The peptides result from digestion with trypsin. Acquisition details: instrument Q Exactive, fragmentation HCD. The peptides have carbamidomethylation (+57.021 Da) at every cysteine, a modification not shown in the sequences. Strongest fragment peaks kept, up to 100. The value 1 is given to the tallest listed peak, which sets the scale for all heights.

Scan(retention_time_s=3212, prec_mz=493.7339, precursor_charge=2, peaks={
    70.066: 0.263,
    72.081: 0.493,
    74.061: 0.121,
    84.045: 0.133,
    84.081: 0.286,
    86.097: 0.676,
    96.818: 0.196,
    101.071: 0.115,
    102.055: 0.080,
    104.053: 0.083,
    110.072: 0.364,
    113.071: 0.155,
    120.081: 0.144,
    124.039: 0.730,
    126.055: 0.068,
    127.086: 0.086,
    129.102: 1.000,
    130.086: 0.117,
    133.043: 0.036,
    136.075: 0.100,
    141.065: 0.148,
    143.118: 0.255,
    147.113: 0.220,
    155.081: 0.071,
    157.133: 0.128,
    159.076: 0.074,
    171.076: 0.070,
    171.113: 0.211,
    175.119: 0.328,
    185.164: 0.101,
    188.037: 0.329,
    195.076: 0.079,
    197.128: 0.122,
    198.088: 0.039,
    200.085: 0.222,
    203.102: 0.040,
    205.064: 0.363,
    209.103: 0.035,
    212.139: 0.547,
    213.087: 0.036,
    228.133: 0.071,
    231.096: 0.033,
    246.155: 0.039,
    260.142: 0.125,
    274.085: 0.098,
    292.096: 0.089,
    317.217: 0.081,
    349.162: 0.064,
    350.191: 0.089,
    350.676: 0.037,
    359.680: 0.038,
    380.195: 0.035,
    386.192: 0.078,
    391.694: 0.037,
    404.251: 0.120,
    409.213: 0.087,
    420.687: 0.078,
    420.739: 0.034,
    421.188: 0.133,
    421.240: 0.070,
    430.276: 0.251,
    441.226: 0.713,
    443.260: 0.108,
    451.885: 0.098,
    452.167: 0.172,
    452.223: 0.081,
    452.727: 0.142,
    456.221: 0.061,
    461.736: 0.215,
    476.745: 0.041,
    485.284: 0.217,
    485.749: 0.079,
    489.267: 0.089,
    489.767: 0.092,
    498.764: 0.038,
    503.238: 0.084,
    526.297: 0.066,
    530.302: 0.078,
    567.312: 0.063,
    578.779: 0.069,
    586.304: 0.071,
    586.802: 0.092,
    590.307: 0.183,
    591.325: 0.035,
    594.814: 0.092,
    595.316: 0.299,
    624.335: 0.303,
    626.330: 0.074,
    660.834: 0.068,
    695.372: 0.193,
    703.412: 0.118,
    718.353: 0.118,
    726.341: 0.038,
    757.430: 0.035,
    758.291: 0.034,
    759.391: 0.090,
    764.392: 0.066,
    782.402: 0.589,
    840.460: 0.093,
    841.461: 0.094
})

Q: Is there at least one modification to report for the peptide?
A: Yes, it is modified: oxidation on M2.

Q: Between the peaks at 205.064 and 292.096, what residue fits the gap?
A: Gap of 87.032 observed, consistent with residue mass 87.032 for serine (S).

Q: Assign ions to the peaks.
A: 147.113 (y1 +K); 317.217 (y3 +GI); 404.251 (y4 +S); 567.312 (y5 +Y); 624.335 (y6 +G); 695.372 (y7 +A); 782.402 (y8 +S); 205.064 (b2 +GM[Oxidation]); 292.096 (b3 +S); 129.102 (y1-H2O); 130.086 (y1-NH3); 764.392 (y8-H2O); 456.221 (y9-H2O++); 141.065 (b2-CH4SO); 274.085 (b3-H2O); 461.736 (precursor-CH4SO++); 84.081 (immonium K-NH3); 86.097 (immonium L/I); 104.053 (immonium M); 136.075 (immonium Y)

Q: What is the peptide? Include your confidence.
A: GM[Oxidation]SAGYSGIK
Confidence in the match: secure
Also possible: none in contention

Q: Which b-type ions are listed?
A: b2 and b3.

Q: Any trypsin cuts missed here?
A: No missed sites.